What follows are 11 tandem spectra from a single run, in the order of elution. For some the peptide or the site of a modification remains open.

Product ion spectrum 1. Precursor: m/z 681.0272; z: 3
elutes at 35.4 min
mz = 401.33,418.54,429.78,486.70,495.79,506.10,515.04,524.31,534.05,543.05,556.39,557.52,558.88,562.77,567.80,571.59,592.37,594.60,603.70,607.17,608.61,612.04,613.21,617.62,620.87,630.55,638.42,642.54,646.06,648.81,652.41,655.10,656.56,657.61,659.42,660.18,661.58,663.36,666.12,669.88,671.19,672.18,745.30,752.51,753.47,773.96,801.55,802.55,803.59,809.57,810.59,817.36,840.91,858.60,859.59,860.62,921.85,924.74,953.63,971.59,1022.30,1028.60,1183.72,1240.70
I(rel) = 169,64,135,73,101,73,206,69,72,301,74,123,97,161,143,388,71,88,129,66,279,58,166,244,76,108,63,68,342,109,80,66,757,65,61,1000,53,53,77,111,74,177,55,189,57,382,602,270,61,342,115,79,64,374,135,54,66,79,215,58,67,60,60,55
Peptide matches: unknown

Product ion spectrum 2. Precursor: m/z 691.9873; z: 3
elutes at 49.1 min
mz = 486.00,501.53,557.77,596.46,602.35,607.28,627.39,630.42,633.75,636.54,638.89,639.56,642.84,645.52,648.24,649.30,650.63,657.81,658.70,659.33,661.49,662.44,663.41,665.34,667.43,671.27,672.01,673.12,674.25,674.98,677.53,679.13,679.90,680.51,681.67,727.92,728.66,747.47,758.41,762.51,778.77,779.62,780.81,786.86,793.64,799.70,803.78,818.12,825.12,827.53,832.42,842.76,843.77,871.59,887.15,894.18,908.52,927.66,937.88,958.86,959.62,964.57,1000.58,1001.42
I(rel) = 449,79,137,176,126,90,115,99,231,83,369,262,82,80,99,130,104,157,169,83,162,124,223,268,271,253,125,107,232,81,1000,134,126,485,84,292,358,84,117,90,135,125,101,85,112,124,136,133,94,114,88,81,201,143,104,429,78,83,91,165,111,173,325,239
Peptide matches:
1. SAETEK(+57.02)EMATMKEEFQK | very low, 20%
2. SAETEKEMATMK(+57.02)EEFQK | very low, 15%
3. SAETEKEMATM(+57.02)KEEFQK | very low, 15%
4. SAETEKEM(+57.02)ATMKEEFQK | very low, 10%
The doubt is over which residue is modified.
Fragment annotation, assuming the first:
  680.51 y5
  681.67 y5 13C
  762.51 b13^2
  832.42 b7
  894.18 y14^2
  964.57 b16^2

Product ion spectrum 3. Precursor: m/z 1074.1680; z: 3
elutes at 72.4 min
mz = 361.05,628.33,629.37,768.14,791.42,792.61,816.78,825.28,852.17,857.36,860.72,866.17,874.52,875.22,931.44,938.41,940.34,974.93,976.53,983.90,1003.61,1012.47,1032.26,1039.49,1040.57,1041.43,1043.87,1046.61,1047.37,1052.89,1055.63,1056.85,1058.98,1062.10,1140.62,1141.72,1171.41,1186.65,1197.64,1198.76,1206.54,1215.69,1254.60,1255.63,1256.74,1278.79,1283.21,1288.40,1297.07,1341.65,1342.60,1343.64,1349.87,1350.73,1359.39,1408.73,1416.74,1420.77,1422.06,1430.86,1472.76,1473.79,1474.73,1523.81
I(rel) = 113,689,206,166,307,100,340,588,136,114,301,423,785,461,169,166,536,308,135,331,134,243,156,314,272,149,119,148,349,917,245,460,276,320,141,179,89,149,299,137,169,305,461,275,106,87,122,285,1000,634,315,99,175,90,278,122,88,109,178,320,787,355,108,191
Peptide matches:
1. C(+57.02)DIDIRK(+58.01)DLYANNVMSGGTTM(+15.99)YPGIADR | very low, 35%
Fragment annotation:
  361.05 y3 or a3
  628.33 y6
  629.37 y6 13C
  791.42 y7
  792.61 y7 13C
  816.78 y22^3
  825.28 b13^2
  866.17 b14-18^2
  875.22 b14^2
  931.44 a7 or b15-18^2
  938.41 y8
  940.34 b15^2
  974.93 b16-18^2
  983.90 b16^2
  1003.61 b17-18^2
  1012.47 b17^2
  1039.49 y9
  1140.62 y10
  1197.64 y11
  1198.76 y11 13C
  1206.54 b21-18^2
  1215.69 b21^2
  1254.60 y12
  1255.63 y12 13C
  1297.07 b22^2
  1341.65 y13
  1342.60 y13 13C
  1359.39 y24^2
  1416.74 y25^2
  1430.86 b25^2
  1472.76 y14
  1473.79 y14 13C
  1523.81 b27^2

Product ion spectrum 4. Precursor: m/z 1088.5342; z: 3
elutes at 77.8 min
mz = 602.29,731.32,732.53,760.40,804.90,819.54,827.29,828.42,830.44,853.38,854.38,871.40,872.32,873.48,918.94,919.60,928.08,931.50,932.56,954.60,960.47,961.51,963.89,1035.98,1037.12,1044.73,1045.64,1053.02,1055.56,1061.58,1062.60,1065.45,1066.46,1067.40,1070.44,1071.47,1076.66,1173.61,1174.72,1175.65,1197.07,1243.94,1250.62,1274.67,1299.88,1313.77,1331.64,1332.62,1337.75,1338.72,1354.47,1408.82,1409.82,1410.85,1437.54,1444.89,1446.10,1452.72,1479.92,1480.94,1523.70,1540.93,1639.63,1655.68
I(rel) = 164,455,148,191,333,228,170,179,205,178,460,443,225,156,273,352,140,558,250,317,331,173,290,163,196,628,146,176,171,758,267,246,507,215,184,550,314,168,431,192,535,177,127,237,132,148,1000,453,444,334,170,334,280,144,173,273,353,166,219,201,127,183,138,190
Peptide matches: unassigned

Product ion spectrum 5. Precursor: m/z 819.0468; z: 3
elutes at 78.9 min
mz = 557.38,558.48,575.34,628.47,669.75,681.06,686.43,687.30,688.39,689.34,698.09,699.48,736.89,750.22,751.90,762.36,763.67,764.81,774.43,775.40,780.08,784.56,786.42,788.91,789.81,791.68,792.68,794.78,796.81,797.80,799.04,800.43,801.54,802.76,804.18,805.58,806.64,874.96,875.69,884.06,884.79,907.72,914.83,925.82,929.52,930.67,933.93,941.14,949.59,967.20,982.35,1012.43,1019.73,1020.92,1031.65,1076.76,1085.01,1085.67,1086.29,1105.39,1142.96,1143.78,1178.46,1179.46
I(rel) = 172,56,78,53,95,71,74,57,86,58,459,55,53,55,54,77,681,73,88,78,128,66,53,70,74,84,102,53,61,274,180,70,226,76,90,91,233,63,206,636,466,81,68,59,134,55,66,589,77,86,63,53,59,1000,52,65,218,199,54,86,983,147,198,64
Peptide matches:
1. VADEC(+57.02)IQ(+0.98)IMGGMGFMKEPGVER | medium, 65%
2. VADEC(+57.02)IQIMGGMGFMKEPGVER selected as M+1 | very low, 15%
Fragment annotation, assuming the first:
  557.38 y5
  558.48 y5 13C
  669.75 y12^2
  686.43 y6
  688.39 b6
  698.09 y13^2
  763.67 y14^2
  884.79 y16^2
  941.14 y17^2
  1020.92 y18^2
  1085.67 y19^2
  1142.96 y20^2
  1178.46 y21^2

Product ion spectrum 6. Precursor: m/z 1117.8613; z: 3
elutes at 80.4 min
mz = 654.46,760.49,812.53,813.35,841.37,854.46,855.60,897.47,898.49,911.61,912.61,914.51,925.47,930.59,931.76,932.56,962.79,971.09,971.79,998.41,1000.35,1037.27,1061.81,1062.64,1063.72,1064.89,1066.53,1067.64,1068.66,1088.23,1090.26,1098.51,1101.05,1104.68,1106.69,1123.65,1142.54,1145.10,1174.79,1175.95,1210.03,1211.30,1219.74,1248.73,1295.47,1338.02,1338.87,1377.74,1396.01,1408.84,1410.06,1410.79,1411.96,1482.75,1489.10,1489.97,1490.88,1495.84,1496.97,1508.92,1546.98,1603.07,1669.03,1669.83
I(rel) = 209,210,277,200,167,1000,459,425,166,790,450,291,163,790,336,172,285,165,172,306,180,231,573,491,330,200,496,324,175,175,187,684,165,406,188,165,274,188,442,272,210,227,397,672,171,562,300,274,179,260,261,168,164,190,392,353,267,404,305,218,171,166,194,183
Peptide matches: no peptide assigned

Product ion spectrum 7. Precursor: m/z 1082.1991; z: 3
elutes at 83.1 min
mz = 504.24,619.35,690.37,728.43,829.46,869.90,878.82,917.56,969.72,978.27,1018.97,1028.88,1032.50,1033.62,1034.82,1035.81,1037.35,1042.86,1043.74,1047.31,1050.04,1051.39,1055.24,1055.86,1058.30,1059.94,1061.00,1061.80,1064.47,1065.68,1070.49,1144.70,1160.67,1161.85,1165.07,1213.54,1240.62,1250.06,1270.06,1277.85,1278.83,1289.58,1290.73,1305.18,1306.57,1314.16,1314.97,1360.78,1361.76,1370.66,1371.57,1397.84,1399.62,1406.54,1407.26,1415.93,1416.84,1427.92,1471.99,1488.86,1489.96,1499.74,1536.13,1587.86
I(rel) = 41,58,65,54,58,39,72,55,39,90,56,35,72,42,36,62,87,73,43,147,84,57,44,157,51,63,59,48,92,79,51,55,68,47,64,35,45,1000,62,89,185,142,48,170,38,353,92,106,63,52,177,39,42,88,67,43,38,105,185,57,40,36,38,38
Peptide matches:
1. M(+15.99)VSLLQEKNDLQLQVQAEQDNLADAEER selected as M+1 | very low, 35%
2. M(+15.99)VSLLQEKN(+0.98)DLQLQVQAEQDNLADAEER | very low, 20%
3. M(+15.99)VSLLQEKNDLQ(+0.98)LQVQAEQDNLADAEER | very low, 10%
4. M(+15.99)VSLLQEKNDLQLQ(+0.98)VQAEQDNLADAEER | very low, 10%
Fragment annotation, assuming the first:
  504.24 y4
  619.35 y5
  690.37 y6
  978.27 b17^2
  1032.50 y9
  1035.81 y18^2
  1160.67 y10
  1161.85 y10 13C
  1277.85 b22^2
  1278.83 y22^2
  1289.58 y11
  1290.73 y11 13C
  1360.78 y12
  1370.66 b24^2
  1406.54 b25^2
  1587.86 y14

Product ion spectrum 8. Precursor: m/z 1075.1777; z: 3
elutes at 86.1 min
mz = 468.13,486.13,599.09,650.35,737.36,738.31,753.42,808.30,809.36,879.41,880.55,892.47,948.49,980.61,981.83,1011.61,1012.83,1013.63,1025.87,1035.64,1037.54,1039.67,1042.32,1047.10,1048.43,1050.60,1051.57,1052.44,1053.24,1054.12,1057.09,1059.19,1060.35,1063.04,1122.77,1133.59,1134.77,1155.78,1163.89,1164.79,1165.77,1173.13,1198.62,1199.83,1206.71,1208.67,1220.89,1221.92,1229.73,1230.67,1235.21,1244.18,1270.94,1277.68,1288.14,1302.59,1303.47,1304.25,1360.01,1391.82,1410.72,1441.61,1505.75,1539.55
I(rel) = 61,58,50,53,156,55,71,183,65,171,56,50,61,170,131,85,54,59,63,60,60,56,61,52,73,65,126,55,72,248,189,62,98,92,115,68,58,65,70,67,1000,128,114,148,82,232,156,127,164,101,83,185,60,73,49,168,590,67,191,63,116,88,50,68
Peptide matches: unknown

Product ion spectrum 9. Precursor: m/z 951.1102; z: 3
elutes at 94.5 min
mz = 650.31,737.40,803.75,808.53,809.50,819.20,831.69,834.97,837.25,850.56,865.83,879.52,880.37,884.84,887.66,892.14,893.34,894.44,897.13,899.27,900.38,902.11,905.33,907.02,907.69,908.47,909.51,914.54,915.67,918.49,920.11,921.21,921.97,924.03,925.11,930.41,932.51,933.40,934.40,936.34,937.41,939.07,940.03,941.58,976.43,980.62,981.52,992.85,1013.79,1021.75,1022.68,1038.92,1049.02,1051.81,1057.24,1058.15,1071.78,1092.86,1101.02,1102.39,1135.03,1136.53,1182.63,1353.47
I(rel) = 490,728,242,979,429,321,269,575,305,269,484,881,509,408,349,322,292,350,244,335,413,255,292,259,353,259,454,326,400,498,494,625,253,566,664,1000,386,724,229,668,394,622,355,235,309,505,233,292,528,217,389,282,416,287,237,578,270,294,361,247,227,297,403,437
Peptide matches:
1. EK(+58.01)LC(+57.02)YVALDFENEMATAASSSSLEK | very low, 25%
Fragment annotation:
  650.31 y6
  737.40 y7
  808.53 y8
  809.50 y8 13C
  879.52 y9
  880.37 y9 13C
  936.34 b15^2
  980.62 y10
  981.52 y10 13C
  1022.68 b17^2
  1051.81 y11
  1058.15 b18^2
  1182.63 y12
  1353.47 b24^2

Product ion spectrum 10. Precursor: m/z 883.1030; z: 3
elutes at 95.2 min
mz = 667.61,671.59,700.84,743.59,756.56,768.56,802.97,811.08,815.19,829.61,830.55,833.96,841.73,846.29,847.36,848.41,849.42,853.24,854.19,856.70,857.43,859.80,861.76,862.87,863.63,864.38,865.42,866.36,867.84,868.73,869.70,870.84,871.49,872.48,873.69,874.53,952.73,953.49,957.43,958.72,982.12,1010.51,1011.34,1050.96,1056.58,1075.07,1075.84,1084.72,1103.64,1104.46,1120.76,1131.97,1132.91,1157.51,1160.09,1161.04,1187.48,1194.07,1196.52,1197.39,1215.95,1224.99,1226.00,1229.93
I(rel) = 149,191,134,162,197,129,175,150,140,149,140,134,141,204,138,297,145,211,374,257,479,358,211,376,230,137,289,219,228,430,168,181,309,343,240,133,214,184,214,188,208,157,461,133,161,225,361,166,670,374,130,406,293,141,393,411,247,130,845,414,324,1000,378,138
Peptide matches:
1. AKELWDTLYQLETDK(+57.02)FEFGEK | low, 55%
2. AKELWDTLYQLETD(+57.02)KFEFGEK | very low, 20%
3. AKELWDTLYQLETDKFE(+57.02)FGEK | very low, 10%
The doubt is over which residue is modified.
Fragment annotation, assuming the first:
  854.19 b14^2
  859.80 y20^3
  957.43 b8
  1010.51 y16^2
  1056.58 y8
  1084.72 b17^2
  1103.64 y17^2
  1157.51 y9
  1160.09 y18^2
  1224.99 y19^2

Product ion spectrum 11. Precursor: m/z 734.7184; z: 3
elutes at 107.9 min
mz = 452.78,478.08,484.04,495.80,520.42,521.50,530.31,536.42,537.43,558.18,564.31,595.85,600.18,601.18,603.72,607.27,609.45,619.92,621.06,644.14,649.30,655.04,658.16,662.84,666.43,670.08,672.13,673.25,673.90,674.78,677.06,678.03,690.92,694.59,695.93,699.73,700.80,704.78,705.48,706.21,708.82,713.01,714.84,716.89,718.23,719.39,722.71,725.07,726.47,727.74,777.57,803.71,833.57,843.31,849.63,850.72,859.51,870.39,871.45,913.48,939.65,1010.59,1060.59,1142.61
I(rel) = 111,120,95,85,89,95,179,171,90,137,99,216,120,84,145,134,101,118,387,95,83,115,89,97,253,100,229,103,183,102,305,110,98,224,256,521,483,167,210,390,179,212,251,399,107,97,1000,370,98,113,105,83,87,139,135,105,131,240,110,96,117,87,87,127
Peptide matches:
1. GTLEDQIISANPLLEAFGNAK selected as M+1 | very low, 25%
Fragment annotation:
  530.31 y10^2
  536.42 y5
  607.27 y6
  644.14 b6
  666.43 y13^2
  677.06 b13^2
  722.71 y14^2
  833.57 b16^2
  849.63 y8
  870.39 b8
  871.45 b8 13C
  1142.61 b11

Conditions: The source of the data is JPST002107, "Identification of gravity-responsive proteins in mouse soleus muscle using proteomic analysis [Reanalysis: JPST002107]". The sample was prepared from Mus musculus. Enzymatic digestion was performed using trypsin. MS instrument: LTQ Orbitrap Elite | fragmentation: CID. Fragment m/z values are accurate only to about 0.5.